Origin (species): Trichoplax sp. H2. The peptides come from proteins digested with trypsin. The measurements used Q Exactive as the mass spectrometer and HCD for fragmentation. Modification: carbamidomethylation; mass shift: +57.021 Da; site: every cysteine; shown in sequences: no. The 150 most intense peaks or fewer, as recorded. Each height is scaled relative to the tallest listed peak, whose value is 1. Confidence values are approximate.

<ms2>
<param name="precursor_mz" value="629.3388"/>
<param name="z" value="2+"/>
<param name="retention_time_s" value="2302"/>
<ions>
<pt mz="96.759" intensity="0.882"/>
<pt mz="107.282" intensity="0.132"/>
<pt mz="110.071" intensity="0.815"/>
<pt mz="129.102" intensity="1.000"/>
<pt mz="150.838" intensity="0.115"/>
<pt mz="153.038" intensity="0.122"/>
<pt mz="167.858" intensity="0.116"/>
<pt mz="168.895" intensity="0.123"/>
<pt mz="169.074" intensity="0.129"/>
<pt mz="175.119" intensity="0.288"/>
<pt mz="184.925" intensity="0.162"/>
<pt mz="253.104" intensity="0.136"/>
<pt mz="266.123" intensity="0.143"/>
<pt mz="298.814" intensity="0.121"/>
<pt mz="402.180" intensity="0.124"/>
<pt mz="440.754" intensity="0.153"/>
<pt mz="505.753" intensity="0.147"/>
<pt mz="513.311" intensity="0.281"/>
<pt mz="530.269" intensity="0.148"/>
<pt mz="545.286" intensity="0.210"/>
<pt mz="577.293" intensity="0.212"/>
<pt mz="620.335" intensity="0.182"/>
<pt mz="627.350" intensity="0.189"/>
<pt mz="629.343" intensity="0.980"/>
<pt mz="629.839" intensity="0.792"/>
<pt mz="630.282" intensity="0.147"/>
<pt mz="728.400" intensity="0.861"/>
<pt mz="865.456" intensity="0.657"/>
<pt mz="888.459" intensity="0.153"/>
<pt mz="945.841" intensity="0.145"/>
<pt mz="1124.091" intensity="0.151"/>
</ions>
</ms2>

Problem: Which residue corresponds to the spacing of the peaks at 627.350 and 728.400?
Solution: The step is 101.050; threonine (T) has residue mass 101.048 and matches it.

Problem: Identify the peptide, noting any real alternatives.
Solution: KTYHTNPQIR
Estimated probability: 99%

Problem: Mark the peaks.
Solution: y1 (175.12), y4 (513.31), y5 (627.35), y6 (728.40), y7 (865.46), b4 (530.27), y8-H2O++ (505.75), precursor-H2O++ (620.34), immonium H (110.07)